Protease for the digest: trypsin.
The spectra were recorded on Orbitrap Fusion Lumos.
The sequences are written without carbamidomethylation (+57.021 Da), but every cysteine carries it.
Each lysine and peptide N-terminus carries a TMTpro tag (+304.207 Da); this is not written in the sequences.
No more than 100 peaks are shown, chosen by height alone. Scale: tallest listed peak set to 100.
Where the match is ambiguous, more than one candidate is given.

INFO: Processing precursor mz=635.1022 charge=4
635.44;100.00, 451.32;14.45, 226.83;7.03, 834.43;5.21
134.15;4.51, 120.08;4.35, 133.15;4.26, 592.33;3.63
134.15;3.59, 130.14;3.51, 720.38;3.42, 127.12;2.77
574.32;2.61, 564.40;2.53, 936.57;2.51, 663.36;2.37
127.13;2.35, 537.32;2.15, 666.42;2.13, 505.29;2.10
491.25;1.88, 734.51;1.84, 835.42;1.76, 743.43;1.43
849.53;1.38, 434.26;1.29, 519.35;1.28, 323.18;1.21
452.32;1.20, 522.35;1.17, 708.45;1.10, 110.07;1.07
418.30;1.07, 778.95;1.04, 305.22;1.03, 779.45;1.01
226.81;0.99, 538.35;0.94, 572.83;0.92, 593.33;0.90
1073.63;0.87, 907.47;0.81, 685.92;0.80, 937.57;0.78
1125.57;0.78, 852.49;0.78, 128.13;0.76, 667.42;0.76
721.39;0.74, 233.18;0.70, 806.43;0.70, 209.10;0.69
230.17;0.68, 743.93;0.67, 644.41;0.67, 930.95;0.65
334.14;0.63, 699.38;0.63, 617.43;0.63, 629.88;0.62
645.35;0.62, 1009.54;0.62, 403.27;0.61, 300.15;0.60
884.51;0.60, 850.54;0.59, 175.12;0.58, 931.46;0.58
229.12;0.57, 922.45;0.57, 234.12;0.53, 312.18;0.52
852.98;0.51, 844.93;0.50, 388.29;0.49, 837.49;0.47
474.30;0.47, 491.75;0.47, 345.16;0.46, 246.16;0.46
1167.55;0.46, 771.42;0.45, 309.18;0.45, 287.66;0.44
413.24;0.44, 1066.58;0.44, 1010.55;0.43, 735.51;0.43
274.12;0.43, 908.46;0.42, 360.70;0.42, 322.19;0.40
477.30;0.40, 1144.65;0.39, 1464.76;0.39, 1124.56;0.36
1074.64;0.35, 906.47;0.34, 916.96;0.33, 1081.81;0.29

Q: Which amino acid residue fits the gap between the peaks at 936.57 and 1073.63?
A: The two peaks differ by 137.06; this matches histidine (H), residue mass 137.06.

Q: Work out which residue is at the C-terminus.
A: Lysine (K)

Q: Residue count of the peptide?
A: Length: 19 residues.

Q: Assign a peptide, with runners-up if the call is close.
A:
- EASAGNFADLLAHSDGLIK (confidence 0.99)

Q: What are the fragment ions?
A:
  451.32 y1
  564.40 y2
  734.51 y4
  849.53 y5
  936.57 y6
  1073.63 y7
  537.32 y7²⁺
  572.83 y8²⁺
  685.92 y10²⁺
  743.43 y11²⁺
  778.95 y12²⁺
  852.49 y13²⁺
  434.26 b1
  505.29 b2
  592.33 b3
  663.36 b4
  720.38 b5
  834.43 b6
  1167.55 b9
  1464.76 b12
  844.93 b14²⁺
  930.95 b16²⁺
  574.32 b3-H2O
  645.35 b4-H2O
  477.30 a2
  806.43 a6
  209.10 AH internal
  229.12 DL internal
  300.15 ADL internal
  322.19 LAH internal
  334.14 FAD internal
  413.24 ADLL internal
  110.07 immonium H
  120.08 immonium F
  305.22 cleaved tag
  127.12 tag reporter
  127.13 tag reporter
  128.13 tag reporter
  130.14 tag reporter
  133.15 tag reporter
  134.15 tag reporter
  134.15 tag reporter
  452.32 y1 M+1
  593.33 b3 M+1
  721.39 b5 M+1
  735.51 y4 M+1
  743.93 y11²⁺ M+1
  779.45 y12²⁺ M+1
  835.42 b6 M+1
  850.54 y5 M+1
  852.98 y13²⁺ M+1
  931.46 b16²⁺ M+1
  937.57 y6 M+1